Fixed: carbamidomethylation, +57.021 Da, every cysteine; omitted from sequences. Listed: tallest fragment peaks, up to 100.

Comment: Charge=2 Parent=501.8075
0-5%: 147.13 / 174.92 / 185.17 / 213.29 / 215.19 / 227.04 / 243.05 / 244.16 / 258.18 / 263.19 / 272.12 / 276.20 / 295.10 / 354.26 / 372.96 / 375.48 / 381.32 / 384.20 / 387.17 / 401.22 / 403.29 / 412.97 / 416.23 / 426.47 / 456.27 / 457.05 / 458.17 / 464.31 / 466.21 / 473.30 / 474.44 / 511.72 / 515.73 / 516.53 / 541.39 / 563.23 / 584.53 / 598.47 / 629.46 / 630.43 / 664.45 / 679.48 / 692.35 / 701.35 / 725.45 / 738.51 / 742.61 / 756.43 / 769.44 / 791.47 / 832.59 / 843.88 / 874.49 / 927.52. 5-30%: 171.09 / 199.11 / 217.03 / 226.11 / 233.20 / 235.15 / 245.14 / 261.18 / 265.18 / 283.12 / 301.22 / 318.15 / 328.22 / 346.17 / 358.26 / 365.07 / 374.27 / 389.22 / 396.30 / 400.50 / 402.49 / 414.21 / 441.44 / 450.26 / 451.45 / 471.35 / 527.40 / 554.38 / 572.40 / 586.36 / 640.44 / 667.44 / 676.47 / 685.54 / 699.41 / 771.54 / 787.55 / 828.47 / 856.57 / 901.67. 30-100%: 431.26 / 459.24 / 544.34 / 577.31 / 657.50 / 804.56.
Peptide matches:
- TPFLILGNK: very high, 99%
Modified residues: none
Monoisotopic mass: 1001.5910 Da
Backbone bonds with an ion: 8 of 8
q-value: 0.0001
Protein: ADP-ribosylation factor family protein (Sar1, A0A221LG87)
Position in protein: 122-130
Taxon: Leishmania donovani
Order taken from the database: none
Ions assigned: 147.13 (y1); 261.18 (y2); 431.26 (y4); 544.34 (y5); 657.50 (y6); 804.56 (y7); 451.45 (y8(2+)); 199.11 (b2); 346.17 (b3); 459.24 (b4); 572.40 (b5); 685.54 (b6); 856.57 (b8); 414.21 (y4-17); 640.44 (y6-17); 328.22 (b3-18); 554.38 (b5-18); 667.44 (b6-18); 171.09 (a2); 828.47 (a8); 318.15 (y3 or a3)

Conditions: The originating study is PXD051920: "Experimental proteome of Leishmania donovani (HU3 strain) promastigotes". Sample organism: Leishmania donovani. Sample conditions: strain: HU3; material: promastigote cells; time: mid-logarithmic growth phase; medium: RPMI with 10% fetal bovine serum and hemin. Enzyme used for proteolysis: trypsin. The data come from LTQ Orbitrap Velos. Fragments were measured at unit resolution, so match them within 0.5 m/z.